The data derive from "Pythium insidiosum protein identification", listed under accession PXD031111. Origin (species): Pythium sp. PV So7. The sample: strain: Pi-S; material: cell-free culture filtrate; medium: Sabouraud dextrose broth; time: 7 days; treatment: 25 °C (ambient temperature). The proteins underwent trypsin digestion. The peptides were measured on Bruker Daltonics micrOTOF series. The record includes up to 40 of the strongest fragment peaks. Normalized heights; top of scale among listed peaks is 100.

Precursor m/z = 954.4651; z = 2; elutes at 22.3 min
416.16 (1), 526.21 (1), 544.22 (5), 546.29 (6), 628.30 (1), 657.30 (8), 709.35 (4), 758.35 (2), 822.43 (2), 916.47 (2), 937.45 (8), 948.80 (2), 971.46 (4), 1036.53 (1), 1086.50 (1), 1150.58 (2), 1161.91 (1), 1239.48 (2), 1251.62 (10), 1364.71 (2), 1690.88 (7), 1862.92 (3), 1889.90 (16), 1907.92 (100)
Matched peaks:
- y5, 546.29
- y6, 709.35
- y7, 822.43
- y8, 937.45
- y9, 1036.53
- y10, 1150.58
- y11, 1251.62
- y12, 1364.71
- y15, 1690.88
- b3, 416.16
- b4, 544.22
- b5, 657.30
- b6, 758.35
- b8, 971.46
- b9, 1086.50
- b4-H2O, 526.21
- p, 1907.92
Rank 1: [+57.0215]-C[+57.0215]PTQLTNVDLYGNDIK
Confidence: 0.90
PTMs: carbamidomethylation on the N-terminus and carbamidomethylation on C1
Monoisotopic mass: 1906.9095 Da
Mass error: +3.2 ppm
Intensity explained: 86%
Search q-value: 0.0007
From protein: Apple domain-containing protein (P43SY_011632, A0AAD5L558)
Protein positions: 70-85
Order not fixed by the main ion series: P2-T3, G12-K16